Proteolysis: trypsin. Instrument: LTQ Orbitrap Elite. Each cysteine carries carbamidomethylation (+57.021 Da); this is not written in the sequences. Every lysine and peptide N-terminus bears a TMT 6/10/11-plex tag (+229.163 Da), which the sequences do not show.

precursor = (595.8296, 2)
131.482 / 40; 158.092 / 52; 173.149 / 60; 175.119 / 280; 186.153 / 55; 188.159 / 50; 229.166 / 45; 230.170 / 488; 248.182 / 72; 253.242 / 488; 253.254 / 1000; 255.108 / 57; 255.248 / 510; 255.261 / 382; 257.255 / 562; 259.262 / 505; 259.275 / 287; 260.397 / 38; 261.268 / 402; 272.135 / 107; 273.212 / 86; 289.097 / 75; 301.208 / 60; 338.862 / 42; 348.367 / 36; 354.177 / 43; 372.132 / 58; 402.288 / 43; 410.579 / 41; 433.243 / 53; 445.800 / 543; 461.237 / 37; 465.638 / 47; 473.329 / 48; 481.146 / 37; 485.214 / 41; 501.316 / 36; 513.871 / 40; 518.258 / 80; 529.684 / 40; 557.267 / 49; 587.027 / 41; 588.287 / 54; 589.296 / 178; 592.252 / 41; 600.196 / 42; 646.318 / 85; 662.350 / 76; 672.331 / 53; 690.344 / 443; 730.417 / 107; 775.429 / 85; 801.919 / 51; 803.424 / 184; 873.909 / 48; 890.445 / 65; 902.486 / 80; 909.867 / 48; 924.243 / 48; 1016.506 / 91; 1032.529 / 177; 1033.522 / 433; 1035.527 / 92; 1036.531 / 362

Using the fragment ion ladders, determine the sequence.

The precursor at m/z 595.8296, charge 2+, has a neutral mass of 1189.645 Da.

y series, read from the C-terminus, beginning at water plus a proton (19.018):
y1 175.119: +156.101 = R
y? 501.316: +326.197 = a stretch of undetermined residues
y? 730.417: +229.101 = maybe Q + T; order not shown
y? 890.445: +160.028 = C(+57.02)
Difference between MH+ and the last y ion: 300.21 = A with the terminal +229.16

Stepping through the b ions from the N-terminus, beginning from a proton (1.007):
b1 301.208: +300.201 = A with the terminal +229.16
b2 461.237: +160.029 = C(+57.02)
b3 518.258: +57.021 = G
b4 589.296: +71.038 = A
b5 690.344: +101.048 = T
b6 803.424: +113.080 = L/I
b7 902.486: +99.062 = V
End of the b ladder to MH+ - H2O: 270.16 = maybe N + R; order not shown

Given the precursor mass, the b ion at 902.486 and the y ion at 175.119 break bonds that are 114.05 apart: N

Assigned peptide ACGATIVNR, theoretical mass 1189.644 Da. Caveat: nothing in these steps tells L from I.

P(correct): 99%
Interpreted peaks: 158.092 is y1-NH3+, 175.119 is y1+, 230.170 is whole tag, 272.135 is y2-NH3+, 273.212 is a1+, 301.208 is b1+, 433.243 is a2+, 461.237 is b2+, 501.316 is y4+, 518.258 is b3+, 589.296 is b4+, 662.350 is a5+, 672.331 is b5-H2O+, 690.344 is b5+, 730.417 is y7+, 775.429 is a6+, 803.424 is b6+, 890.445 is y8+, 902.486 is b7+